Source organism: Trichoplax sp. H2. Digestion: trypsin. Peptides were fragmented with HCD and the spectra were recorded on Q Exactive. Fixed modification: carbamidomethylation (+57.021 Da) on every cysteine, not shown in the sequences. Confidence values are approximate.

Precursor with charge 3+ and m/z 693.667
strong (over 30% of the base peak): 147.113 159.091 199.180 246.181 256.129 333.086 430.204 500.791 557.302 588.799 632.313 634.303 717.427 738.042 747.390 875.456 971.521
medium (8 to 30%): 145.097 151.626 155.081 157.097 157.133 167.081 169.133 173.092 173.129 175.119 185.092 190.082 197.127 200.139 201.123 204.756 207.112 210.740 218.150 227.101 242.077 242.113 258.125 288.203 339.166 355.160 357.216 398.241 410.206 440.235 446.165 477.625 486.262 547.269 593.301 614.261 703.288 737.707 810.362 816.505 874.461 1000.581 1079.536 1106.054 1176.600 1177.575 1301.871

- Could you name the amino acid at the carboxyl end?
  Lysine, i.e. K.

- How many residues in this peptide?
  The peptide has 19 residues.

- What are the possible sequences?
  - DGCIWALSPGFQLSGDEVK (99%)

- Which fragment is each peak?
  147.113 y1
155.081 int. PG
157.097 int. SP-CO
159.091 W immonium
167.081 int. SP-H2O
173.129 int. LS-CO
185.092 int. SP
201.123 int. LS
242.113 int. SPG
246.181 y2
258.125 int. WA
333.086 b3
357.216 y3-H2O
547.269 y5
588.799 y11^2
632.313 y12^2
634.303 y6
703.288 b6
747.390 y7
875.456 y8
1079.536 y10
1176.600 y11

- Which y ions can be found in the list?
  y1, y2, y5, y6, y7, y8, y10, y11 and y12.

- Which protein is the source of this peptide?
  Profilin (TRIADDRAFT_51402, B3RIX2, Trichoplax adhaerens), residues 25 to 43.

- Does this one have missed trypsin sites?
  No missed cleavages.